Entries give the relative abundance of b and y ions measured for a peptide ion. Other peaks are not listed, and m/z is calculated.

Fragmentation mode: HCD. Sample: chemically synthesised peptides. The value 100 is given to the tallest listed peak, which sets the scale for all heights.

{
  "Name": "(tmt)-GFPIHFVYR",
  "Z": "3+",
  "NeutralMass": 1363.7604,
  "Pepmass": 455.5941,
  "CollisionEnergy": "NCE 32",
  "data": {"175.119": [12, "y1"], "287.192": [5, "b1"], "338.182": [7, "y2"], "361.193": [39, "y5^2"], "391.232": [15, "b5^2"], "434.260": [100, "b2"], "437.251": [26, "y3"], "464.766": [4, "b6^2"], "466.261": [3, "y7^2"], "514.300": [3, "b7^2"], "531.313": [15, "b3"], "584.319": [86, "y4"], "644.397": [70, "b4"], "721.378": [42, "y5"], "781.456": [1, "b5"], "834.462": [4, "y6"], "931.515": [2, "y7"]}
}

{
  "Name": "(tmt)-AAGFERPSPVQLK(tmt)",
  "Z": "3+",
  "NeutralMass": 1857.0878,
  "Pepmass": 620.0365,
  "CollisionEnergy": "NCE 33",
  "data": {"301.207": [37, "b1"], "372.244": [14, "b2"], "376.276": [64, "y1"], "407.273": [37, "y5^2"], "429.266": [11, "b3"], "431.243": [100, "b6^2"], "489.360": [51, "y2"], "499.316": [24, "y7^2"], "576.334": [23, "b4"], "577.366": [48, "y8^2"], "617.418": [64, "y3"], "621.346": [26, "b10^2"], "685.375": [22, "b11^2"], "705.377": [36, "b5"], "716.487": [11, "y4"], "741.917": [12, "b12^2"], "743.933": [35, "y11^2"], "779.451": [85, "y12^2"], "813.540": [61, "y5"], "997.624": [77, "y7"]}
}

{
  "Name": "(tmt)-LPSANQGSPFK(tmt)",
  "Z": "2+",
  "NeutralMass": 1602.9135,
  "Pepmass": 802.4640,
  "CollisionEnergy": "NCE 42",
  "data": {"343.254": [100, "b1"], "376.276": [88, "y1"], "440.307": [5, "b2"], "523.344": [14, "y2"], "527.339": [15, "b3"], "598.376": [10, "b4"], "620.397": [92, "y3"], "707.429": [17, "y4"], "712.419": [10, "b5"], "764.450": [25, "y5"], "840.478": [6, "b6"], "897.499": [6, "b7"], "984.531": [7, "b8"], "1006.552": [5, "y7"], "1261.674": [8, "y10"]}
}

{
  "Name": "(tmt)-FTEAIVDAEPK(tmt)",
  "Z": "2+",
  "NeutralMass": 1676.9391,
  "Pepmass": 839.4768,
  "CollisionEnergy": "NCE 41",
  "data": {"376.276": [19, "y1"], "377.239": [30, "b1"], "473.328": [100, "y2"], "478.286": [18, "b2"], "602.371": [4, "y3"], "607.329": [57, "b3"], "673.408": [12, "y4"], "678.366": [59, "b4"], "788.435": [5, "y5"], "791.450": [23, "b5"], "887.504": [3, "y6"], "890.518": [6, "b6"], "1005.545": [19, "b7"], "1076.583": [4, "b8"], "1205.625": [2, "b9"]}
}

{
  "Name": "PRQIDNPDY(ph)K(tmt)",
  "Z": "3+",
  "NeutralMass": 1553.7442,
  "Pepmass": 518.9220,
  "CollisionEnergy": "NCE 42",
  "data": {"254.161": [36, "b2"], "305.669": [26, "b5^2"], "376.276": [100, "y1"], "382.220": [19, "b3"], "416.196": [99, "y4^2"], "495.304": [15, "b4"], "610.331": [100, "b5"], "619.305": [75, "y2"], "724.374": [64, "b6"], "734.332": [73, "y3"], "831.385": [16, "y4"]}
}

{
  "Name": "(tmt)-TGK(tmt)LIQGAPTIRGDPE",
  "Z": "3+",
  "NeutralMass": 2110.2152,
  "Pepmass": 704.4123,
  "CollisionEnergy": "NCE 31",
  "data": {"245.113": [50, "y2"], "373.252": [10, "b3^2"], "429.794": [40, "b4^2"], "486.336": [80, "b5^2"], "550.366": [60, "b6^2"], "578.876": [30, "b7^2"], "614.395": [100, "b8^2"], "713.445": [10, "b10^2"], "884.447": [30, "y8"], "1012.506": [20, "y10"]}
}

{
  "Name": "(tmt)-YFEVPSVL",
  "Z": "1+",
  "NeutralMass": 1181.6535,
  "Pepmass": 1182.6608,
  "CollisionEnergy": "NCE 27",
  "data": {"393.234": [6, "b1"], "415.255": [5, "y4"], "514.324": [1, "y5"], "540.302": [7, "b2"], "669.345": [45, "b3"], "768.413": [100, "b4"], "865.466": [2, "b5"], "952.498": [6, "b6"], "1051.566": [12, "b7"]}
}

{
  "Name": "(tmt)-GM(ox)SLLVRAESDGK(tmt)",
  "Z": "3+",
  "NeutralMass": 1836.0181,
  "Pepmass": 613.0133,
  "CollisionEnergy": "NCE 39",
  "data": {"287.192": [9, "b1"], "376.276": [9, "y1"], "433.297": [100, "y2"], "496.272": [6, "y7^2"], "501.802": [4, "b7^2"], "521.259": [7, "b3"], "545.806": [4, "y8^2"], "548.324": [17, "y3"], "601.842": [2, "b9^2"], "602.348": [7, "y9^2"], "634.343": [15, "b4"], "635.356": [44, "y4"], "658.890": [43, "y10^2"], "702.406": [30, "y11^2"], "747.427": [13, "b5"], "764.399": [17, "y5"], "835.436": [28, "y6"], "1461.757": [6, "b12"]}
}

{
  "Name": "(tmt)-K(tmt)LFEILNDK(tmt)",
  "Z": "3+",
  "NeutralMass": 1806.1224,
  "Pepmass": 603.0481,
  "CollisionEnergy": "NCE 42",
  "data": {"294.218": [15, "b1^2"], "350.760": [22, "b2^2"], "376.276": [52, "y1"], "424.294": [23, "b3^2"], "488.815": [100, "b4^2"], "491.303": [13, "y2"], "545.357": [28, "b5^2"], "587.428": [9, "b1"], "601.899": [9, "b6^2"], "605.346": [36, "y3"], "658.921": [4, "b7^2"], "700.512": [4, "b2"], "716.434": [6, "b8^2"], "718.430": [27, "y4"], "831.514": [10, "y5"], "847.581": [4, "b3"], "960.556": [8, "y6"], "976.623": [16, "b4"], "1089.707": [5, "b5"], "1220.709": [4, "y8"]}
}

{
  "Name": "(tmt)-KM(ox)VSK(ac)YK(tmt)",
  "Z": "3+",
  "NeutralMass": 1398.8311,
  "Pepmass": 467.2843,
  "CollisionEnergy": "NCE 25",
  "data": {"253.154": [6, "b2^2"], "270.173": [4, "y2^2"], "302.688": [7, "b3^2"], "346.204": [21, "b4^2"], "355.226": [15, "y3^2"], "376.276": [55, "y1"], "398.742": [12, "y4^2"], "431.257": [9, "b5^2"], "448.276": [7, "y5^2"], "505.301": [40, "b2"], "512.789": [5, "b6^2"], "539.339": [100, "y2"], "604.369": [22, "b3"], "691.401": [10, "b4"], "709.445": [40, "y3"], "796.477": [19, "y4"], "861.507": [5, "b5"], "895.545": [3, "y5"]}
}

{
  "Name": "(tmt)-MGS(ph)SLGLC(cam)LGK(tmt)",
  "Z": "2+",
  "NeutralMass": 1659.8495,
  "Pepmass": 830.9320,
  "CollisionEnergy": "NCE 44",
  "data": {"361.211": [62, "b1"], "376.276": [100, "y1"], "418.232": [41, "b2"], "433.297": [69, "y2"], "546.381": [30, "y3"], "706.412": [32, "y4"], "819.496": [10, "y5"], "876.517": [27, "y6"], "1076.634": [5, "y8"]}
}

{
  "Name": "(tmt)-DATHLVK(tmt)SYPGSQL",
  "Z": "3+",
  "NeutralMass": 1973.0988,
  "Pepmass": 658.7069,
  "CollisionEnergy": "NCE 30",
  "data": {"132.102": [3, "y1"], "260.160": [5, "y2"], "327.674": [37, "b4^2"], "345.197": [16, "b1"], "347.193": [4, "y3"], "384.216": [24, "b5^2"], "416.234": [3, "b2"], "433.750": [9, "b6^2"], "501.267": [65, "y5"], "517.282": [9, "b3"], "612.379": [45, "b7^2"], "654.341": [14, "b4"], "655.895": [45, "b8^2"], "664.330": [5, "y6"], "729.419": [6, "y11^2"], "737.427": [100, "b9^2"], "767.425": [3, "b5"], "814.464": [9, "b11^2"], "815.462": [3, "y13^2"], "857.980": [10, "b12^2"], "866.493": [3, "b6"], "922.009": [3, "b13^2"], "1108.620": [5, "y8"], "1207.688": [4, "y9"]}
}

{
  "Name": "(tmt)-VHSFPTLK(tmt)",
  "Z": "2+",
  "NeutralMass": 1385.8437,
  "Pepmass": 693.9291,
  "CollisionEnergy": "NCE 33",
  "data": {"329.239": [68, "b1"], "344.234": [2, "y4^2"], "376.276": [35, "y1"], "466.298": [34, "b2"], "489.360": [9, "y2"], "529.813": [24, "y7^2"], "553.330": [29, "b3"], "590.407": [5, "y3"], "687.460": [100, "y4"], "700.398": [34, "b4"], "834.529": [28, "y5"], "898.498": [3, "b6"], "921.561": [32, "y6"], "1011.582": [4, "b7"], "1058.620": [36, "y7"]}
}

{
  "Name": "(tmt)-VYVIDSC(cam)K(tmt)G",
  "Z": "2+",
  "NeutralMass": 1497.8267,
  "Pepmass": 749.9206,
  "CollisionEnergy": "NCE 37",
  "data": {"329.239": [97, "b1"], "433.297": [23, "y2"], "492.302": [93, "b2"], "591.370": [74, "b3"], "593.328": [19, "y3"], "680.360": [100, "y4"], "704.454": [27, "b4"], "712.405": [6, "b8^2"], "795.387": [54, "y5"], "819.481": [69, "b5"], "906.513": [9, "b6"], "908.471": [56, "y6"], "1007.539": [37, "y7"], "1066.544": [5, "b7"], "1170.603": [59, "y8"]}
}